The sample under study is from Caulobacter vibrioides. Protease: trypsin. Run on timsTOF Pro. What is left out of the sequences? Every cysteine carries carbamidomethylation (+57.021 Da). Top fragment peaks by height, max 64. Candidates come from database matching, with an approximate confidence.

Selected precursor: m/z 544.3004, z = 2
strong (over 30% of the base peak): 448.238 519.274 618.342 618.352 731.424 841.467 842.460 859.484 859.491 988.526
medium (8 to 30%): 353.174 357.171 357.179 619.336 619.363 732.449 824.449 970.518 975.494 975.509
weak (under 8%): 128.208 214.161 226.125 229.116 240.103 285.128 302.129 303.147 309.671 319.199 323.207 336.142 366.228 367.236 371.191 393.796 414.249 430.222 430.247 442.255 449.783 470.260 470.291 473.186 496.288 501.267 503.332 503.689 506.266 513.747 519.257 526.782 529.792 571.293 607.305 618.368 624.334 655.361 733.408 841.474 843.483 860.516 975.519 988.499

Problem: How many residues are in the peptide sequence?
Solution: Peptide length = 10 residues.

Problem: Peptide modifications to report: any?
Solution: None.

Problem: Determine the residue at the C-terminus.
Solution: Lysine, symbol K.

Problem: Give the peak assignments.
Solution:
y7	731.424
y6	618.342
y5	519.274
y8	859.491
y8-NH3	842.460
y9	988.526
y4	448.238
b3	357.179
y9-H2O	970.518
internal-EQL	371.191
y3	319.199
y6^2	309.671
y8-H2O	841.474
y8^2	430.247
b4	470.260
y4-H2O	430.222
b2	229.116
y5-H2O	501.267

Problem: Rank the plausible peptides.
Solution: VEQLVAETAK, 0.99

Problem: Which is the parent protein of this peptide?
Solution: Elongation factor Ts (tsf, Q9A704), residues 265 to 274.

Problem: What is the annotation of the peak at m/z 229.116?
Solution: Peak at m/z 229.116, assigned b2: the first 2 residues (VE), charge 1+.